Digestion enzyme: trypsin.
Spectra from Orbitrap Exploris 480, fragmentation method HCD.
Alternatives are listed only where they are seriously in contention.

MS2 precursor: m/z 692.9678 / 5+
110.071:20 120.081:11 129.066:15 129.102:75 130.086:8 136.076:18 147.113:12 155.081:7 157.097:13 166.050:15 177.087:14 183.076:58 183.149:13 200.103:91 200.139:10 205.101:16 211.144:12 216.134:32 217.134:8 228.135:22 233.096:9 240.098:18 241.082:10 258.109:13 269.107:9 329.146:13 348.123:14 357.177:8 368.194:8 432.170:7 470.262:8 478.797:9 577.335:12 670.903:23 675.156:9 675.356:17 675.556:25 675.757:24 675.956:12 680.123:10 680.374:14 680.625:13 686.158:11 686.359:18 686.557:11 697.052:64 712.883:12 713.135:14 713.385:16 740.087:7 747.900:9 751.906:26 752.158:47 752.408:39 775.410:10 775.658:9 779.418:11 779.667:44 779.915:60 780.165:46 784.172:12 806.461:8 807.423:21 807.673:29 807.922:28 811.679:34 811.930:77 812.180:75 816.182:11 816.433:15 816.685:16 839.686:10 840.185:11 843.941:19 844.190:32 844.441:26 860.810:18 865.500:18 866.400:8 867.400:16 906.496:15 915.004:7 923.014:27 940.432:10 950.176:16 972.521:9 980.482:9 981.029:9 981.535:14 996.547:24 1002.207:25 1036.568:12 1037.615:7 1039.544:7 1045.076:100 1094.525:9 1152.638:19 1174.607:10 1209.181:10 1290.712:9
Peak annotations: 147.113 y1 +K; 478.797 y8^2; 670.903 y11^2 +LRD; 865.500 y14^2 +LFE; 577.335 y14^3; 923.014 y15^2 +D; 996.547 y16^2 +F; 1045.076 y17^2 +P; 697.052 y17^3; 1152.638 y19^2 +SK; 1209.181 y20^2 +I; 806.461 y20^3; 1290.712 y21^2 +Y; 860.810 y21^3; 906.496 y22^3 +H; 950.176 y23^3 +M; 1002.207 y25^3 +GV; 200.103 b2 +AQ; 329.146 b3 +E; 129.102 y1-H2O; 130.086 y1-NH3; 1036.568 y17-NH3^2; 183.076 b2-NH3; 432.170 MHY internal; 110.071 immonium H; 120.081 immonium F; 136.076 immonium Y
Peptide call: AQEQGVMHYISKPFDLFELRDVVRDLLNK
P(correct): 99%
Could also be: none
Modifications: none
Elemental formula: C156H246N42O45S
Calculated mass: 3459.7973 Da
Precursor error: +1.5 ppm
Bonds covered: 15 of 28
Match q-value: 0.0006
Measured neutral mass: 3459.803 Da